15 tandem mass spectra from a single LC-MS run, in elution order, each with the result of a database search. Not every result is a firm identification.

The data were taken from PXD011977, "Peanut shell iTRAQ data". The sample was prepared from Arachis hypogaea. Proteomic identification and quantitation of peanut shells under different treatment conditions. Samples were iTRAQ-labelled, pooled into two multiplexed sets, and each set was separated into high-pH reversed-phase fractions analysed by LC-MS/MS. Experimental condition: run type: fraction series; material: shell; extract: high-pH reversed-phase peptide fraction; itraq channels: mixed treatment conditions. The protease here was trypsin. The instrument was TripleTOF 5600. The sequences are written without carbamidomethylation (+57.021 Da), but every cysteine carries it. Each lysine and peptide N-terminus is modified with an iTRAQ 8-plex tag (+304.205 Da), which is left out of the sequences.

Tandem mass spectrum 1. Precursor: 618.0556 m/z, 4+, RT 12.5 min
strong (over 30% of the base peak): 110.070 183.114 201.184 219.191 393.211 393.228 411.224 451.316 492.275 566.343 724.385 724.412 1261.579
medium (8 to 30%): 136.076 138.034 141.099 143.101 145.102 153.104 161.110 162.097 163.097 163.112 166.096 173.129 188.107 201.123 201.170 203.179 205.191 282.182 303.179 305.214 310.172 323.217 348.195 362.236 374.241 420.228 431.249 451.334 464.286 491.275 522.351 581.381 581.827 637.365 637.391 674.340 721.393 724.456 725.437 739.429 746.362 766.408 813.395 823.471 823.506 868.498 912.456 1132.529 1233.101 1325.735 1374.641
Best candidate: ADQFNHDEIIDQSNSK [high, 90%]
Error: -18.6 ppm
Matched intensity: 16%
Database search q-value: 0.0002
Fragment assignments: 110.070 imm. H | 305.214 cleaved tag | 451.316 y1 | 491.275 b2 | 739.429 y4 | 766.408 b4 | 1132.529 b7 | 1261.579 b8 | 1374.641 b9

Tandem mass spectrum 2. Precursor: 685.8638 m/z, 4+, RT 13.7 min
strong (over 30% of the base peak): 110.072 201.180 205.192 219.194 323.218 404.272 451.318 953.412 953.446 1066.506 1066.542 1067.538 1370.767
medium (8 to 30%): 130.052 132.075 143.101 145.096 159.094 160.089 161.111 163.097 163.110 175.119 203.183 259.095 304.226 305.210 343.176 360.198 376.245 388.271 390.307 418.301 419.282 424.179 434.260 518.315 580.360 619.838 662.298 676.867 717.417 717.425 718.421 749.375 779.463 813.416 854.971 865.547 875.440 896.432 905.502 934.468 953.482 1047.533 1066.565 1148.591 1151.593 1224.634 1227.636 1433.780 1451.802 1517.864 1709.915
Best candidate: EKQDELTQQWEHEK [high, 90%]
Error: -12.2 ppm
Matched intensity: 15%
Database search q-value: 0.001
Fragment assignments: 110.072 imm. H | 159.094 imm. W | 305.210 cleaved tag | 434.260 b1 | 451.318 y1 | 580.360 y2 | 619.838 b5++ | 717.417 y3 | 854.971 b9++

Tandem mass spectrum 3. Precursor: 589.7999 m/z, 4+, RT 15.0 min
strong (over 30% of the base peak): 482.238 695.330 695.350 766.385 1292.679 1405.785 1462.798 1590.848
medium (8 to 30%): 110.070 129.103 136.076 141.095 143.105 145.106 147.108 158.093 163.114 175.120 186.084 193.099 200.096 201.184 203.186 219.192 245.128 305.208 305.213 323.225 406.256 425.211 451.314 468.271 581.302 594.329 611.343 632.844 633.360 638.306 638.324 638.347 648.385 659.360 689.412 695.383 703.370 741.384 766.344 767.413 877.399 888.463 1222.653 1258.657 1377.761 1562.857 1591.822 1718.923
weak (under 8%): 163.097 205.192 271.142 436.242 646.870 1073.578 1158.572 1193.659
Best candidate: YGSEGGRPLALGQAGGVGYSR [very high, 99%]
Error: -22.6 ppm
Matched intensity: 56%
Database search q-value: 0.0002
Fragment assignments: 136.076 imm. Y | 158.093 y1-NH3 | 175.120 y1 | 245.128 y2-NH3 | 271.142 internal-GGVG | 305.213 cleaved tag | 425.211 y3 | 468.271 b1 | 482.238 y4 | 581.302 y5 | 594.329 b3-H2O | 638.324 y6 | 695.350 y7 | 741.384 b4 | 766.385 y8 | 877.399 y9-NH3 | 888.463 b16++ | 1292.679 b10 | 1405.785 b11 | 1462.798 b12 | 1562.857 a13 | 1590.848 b13 | 1718.923 b15

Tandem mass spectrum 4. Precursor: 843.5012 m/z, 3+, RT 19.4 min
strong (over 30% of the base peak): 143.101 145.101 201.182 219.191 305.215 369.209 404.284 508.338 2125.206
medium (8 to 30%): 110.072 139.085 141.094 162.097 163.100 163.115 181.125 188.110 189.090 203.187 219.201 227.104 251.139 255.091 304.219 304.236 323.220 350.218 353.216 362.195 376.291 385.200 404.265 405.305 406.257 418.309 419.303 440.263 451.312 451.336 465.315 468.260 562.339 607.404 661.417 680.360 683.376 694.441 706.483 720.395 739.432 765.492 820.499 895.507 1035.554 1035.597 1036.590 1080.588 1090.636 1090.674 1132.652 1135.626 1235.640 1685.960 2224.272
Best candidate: TPVHTIATNAGVEGAVVVGK [high, 90%]
Error: +9.3 ppm
Matched intensity: 10%
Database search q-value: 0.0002
Fragment assignments: 110.072 imm. H | 406.257 b1 | 451.312 y1 | 508.338 y2 | 607.404 y3 | 706.483 y4 | 739.432 b4 | 895.507 y16++

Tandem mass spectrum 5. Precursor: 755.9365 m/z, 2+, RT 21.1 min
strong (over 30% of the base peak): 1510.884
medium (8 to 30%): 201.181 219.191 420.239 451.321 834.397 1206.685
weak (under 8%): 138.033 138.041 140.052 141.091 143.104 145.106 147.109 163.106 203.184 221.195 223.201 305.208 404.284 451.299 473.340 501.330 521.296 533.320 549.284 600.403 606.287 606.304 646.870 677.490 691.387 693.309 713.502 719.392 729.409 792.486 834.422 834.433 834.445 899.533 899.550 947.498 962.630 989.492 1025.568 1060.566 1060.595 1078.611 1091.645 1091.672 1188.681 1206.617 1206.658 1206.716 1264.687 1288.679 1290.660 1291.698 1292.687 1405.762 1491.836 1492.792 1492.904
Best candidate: DEGIDLLK [very high, 99%]
Error: -18.5 ppm
Matched intensity: 16%
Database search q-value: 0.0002
Fragment assignments: 420.239 b1 | 451.321 y1 | 521.296 a2 | 549.284 b2 | 606.304 b3 | 677.490 y3 | 719.392 b4 | 834.422 b5 | 947.498 b6 | 962.630 y6 | 1060.595 b7 | 1091.672 y7

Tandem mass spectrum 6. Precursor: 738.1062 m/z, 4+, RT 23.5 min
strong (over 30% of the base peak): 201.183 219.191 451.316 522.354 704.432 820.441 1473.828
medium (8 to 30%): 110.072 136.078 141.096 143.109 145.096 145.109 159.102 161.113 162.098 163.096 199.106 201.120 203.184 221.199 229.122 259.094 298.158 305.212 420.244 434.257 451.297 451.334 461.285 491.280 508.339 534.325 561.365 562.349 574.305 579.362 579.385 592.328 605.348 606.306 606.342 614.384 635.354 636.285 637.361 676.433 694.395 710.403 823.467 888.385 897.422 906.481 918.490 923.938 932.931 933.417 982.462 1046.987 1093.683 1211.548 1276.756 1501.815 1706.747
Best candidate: DATIDFEDVGHSDSAVEM(ox)MQK [moderate, 65%]; DATIDFEDVGHSDSAVEMM(ox)QK [very low, 30%]
Fragment assignments (first sequence): 110.072 imm. H | 305.212 cleaved tag | 420.244 b1 | 451.316 y1 | 491.280 b2 | 562.349 y2-NH3 | 574.305 b3-H2O | 579.385 y2 | 592.328 b3 | 710.403 y3 | 820.441 b5 | 897.422 b14++ | 923.938 b15-H2O++ | 932.931 b15++ | 982.462 b16++ | 1046.987 b17++

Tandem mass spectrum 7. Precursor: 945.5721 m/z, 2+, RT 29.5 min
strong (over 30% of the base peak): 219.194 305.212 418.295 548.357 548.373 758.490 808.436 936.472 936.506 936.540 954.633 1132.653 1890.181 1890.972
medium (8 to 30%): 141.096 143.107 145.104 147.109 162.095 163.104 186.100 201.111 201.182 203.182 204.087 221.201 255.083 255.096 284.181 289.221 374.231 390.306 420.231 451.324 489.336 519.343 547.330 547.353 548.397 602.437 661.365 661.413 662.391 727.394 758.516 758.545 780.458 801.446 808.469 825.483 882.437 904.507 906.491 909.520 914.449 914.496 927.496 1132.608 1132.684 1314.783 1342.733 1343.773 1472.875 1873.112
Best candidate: IENFQPVPLPK [very high, 99%]
Error: +3.2 ppm
Matched intensity: 28%
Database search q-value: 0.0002
Fragment assignments: 305.212 cleaved tag | 390.306 a1 | 418.295 b1 | 451.324 y1 | 519.343 a2 | 547.330 b2 | 548.373 y2 | 758.516 y4 | 808.436 b4 | 936.506 b5 | 954.633 y6 | 1132.608 b7 | 1343.773 y9

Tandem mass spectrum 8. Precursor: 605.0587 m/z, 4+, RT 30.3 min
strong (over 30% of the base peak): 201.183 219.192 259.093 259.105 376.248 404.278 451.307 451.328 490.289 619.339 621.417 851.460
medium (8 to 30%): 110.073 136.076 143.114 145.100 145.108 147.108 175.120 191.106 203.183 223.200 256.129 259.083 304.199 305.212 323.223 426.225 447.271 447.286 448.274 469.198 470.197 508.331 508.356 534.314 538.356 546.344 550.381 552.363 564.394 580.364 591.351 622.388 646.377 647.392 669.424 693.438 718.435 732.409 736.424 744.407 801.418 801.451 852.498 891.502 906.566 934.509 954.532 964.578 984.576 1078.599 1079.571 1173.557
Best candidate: ANEISVSAEEEFNIEK [high, 90%]
Error: -21.7 ppm
Matched intensity: 22%
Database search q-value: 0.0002
Fragment assignments: 305.212 cleaved tag | 376.248 b1 | 451.307 y1 | 490.289 b2 | 580.364 y2 | 591.351 a3 | 619.339 b3 | 693.438 y3 | 732.409 b4 | 801.451 b5-H2O

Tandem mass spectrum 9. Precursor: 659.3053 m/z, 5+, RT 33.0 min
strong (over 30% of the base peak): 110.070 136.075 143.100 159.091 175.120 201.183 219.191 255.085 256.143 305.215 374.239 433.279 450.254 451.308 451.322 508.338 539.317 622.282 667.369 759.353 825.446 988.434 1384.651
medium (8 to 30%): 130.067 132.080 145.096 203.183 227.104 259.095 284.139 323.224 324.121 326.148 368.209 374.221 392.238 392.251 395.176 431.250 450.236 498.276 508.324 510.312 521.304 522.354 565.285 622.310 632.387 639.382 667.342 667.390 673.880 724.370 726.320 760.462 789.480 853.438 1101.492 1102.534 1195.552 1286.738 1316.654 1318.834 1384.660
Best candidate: SFQWVTSHADGTGTEPWLNDHGDFQR [high, 90%]
Error: -11.4 ppm
Matched intensity: 40%
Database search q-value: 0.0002
Fragment assignments: 110.070 imm. H | 159.091 imm. W | 175.120 y1 | 305.215 cleaved tag | 326.148 internal-TSH | 392.251 b1 | 450.254 y3 | 521.304 b2-H2O | 539.317 b2 | 565.285 y4 | 622.282 y5 | 639.382 a3 | 667.369 b3 | 759.353 y6 | 853.438 b4 | 988.434 y8 | 1101.492 y9 | 1384.651 y11

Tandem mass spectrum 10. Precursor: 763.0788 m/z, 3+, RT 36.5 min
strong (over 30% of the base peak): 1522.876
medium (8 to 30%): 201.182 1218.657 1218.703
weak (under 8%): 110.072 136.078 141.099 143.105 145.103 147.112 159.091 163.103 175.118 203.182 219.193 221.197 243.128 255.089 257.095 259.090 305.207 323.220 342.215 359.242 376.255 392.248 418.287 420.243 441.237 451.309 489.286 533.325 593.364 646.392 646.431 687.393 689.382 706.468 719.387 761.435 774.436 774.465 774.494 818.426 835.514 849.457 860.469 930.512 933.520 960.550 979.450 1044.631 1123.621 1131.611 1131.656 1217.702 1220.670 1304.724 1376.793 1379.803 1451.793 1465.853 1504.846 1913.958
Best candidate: DLIQWYVDQQNEK [high, 90%]
Error: +1.7 ppm
Matched intensity: 10%
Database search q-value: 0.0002
Fragment assignments: 136.078 imm. Y | 159.091 imm. W | 392.248 a1 | 420.243 b1 | 533.325 b2 | 774.465 b4 | 960.550 b5 | 1123.621 b6

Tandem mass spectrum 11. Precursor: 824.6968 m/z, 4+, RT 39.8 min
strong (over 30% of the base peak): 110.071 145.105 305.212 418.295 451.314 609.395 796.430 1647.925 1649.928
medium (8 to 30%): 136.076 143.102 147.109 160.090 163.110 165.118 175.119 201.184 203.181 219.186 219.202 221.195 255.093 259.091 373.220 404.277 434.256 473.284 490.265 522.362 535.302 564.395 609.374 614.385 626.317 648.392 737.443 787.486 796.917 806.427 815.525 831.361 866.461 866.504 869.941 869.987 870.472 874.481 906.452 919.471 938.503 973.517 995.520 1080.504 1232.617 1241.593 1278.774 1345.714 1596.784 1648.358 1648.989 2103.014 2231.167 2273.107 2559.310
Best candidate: LQTSFGGDRIPDFHLLEQAEQSAK [high, 90%]
Error: +3.7 ppm
Matched intensity: 34%
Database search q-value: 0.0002
Fragment assignments: 110.071 imm. H | 305.212 cleaved tag | 418.295 b1 | 451.314 y1 | 522.362 y2 | 609.395 y3 | 737.443 y4 | 796.430 b12++ | 866.504 y5 | 869.941 b13++ | 938.503 b14++ | 2231.167 b17 | 2559.310 b20

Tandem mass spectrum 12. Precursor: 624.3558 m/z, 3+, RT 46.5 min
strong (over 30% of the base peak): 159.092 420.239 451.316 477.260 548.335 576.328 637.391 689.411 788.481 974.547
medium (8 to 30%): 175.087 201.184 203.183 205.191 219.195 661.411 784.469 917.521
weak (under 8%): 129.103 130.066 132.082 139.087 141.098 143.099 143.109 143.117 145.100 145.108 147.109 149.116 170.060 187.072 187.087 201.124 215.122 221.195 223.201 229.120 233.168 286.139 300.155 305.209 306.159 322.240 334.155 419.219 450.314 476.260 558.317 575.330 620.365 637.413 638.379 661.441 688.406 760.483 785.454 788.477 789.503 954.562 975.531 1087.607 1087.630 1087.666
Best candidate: DGVLVEGLFWK [very high, 99%]
Error: -19.1 ppm
Matched intensity: 73%
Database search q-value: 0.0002
Fragment assignments: 159.092 imm. W | 187.072 internal-EG | 201.124 internal-VE-CO | 229.120 internal-VE | 286.139 internal-VEG | 300.155 internal-EGL | 305.209 cleaved tag | 306.159 internal-FW-CO | 334.155 internal-FW | 420.239 b1 | 451.316 y1 | 477.260 b2 | 548.335 a3 | 558.317 b3-H2O | 576.328 b3 | 620.365 y2-NH3 | 637.391 y2 | 689.411 b4 | 760.483 a5 | 784.469 y3 | 788.481 b5 | 917.521 b6 | 954.562 y5 | 974.547 b7 | 1087.630 b8

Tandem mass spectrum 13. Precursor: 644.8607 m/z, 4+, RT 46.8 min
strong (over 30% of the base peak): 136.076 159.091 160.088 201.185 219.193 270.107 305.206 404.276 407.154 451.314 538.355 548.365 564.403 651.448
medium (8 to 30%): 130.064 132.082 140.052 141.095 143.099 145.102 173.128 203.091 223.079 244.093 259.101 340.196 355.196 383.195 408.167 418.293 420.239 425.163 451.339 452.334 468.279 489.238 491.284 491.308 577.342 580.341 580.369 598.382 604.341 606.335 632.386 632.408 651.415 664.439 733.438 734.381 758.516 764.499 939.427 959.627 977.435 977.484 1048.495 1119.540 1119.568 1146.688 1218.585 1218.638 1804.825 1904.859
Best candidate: WNEQDAAVLVPGDIISIK [high, 90%]
Error: -13.0 ppm
Matched intensity: 26%
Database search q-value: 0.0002
Fragment assignments: 159.091 imm. W | 270.107 internal-PGD | 451.314 y1 | 491.284 b1 | 564.403 y2 | 577.342 a2 | 734.381 b3 | 764.499 y4 | 1048.495 b6 | 1119.540 b7 | 1146.688 y8 | 1218.585 b8

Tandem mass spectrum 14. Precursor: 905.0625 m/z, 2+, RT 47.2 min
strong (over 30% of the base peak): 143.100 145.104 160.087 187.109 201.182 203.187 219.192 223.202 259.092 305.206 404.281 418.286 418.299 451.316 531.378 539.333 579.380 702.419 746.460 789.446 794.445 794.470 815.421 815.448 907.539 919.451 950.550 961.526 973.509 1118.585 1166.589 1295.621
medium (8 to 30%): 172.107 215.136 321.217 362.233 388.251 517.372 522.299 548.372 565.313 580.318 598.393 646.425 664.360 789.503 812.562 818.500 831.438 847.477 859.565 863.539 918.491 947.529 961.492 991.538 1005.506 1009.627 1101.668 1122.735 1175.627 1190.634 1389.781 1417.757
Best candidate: TLLNLIEEAGK [moderate, 75%]; IISQLRHRNLVR [very low, 10%]; anything else [very low, 15%]
Fragment assignments (first sequence): 451.316 y1 | 579.380 y3 | 702.419 y10++ | 746.460 b4 | 859.565 b5 | 950.550 y6 | 1101.668 b7

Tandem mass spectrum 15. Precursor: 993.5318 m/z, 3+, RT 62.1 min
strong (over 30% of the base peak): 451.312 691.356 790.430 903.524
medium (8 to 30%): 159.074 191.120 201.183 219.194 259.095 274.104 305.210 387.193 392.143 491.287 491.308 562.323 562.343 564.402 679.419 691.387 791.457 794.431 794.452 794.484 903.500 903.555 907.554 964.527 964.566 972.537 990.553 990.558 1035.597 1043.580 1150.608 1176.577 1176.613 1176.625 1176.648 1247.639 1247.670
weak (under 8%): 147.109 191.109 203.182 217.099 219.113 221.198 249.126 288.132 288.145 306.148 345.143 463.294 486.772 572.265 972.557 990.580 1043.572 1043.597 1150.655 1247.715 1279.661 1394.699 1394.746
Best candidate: WAEVLSADAFSAFEDAGLDDIK [very high, 99%]
Error: +19.0 ppm
Matched intensity: 52%
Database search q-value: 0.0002
Fragment assignments: 159.074 internal-SA | 219.113 internal-AF | 274.104 internal-SAD | 305.210 cleaved tag | 345.143 internal-SADA | 392.143 internal-FED | 451.312 y1 | 463.294 a1 | 491.287 b1 | 562.323 b2 | 564.402 y2 | 679.419 y3 | 790.430 b4 | 794.452 y4 | 903.524 b5 | 907.554 y5 | 964.566 y6 | 972.537 b6-H2O | 990.558 b6 | 1035.597 y7 | 1043.580 b7-H2O | 1150.608 y8 | 1176.625 b8 | 1247.670 b9 | 1279.661 y9 | 1394.746 b10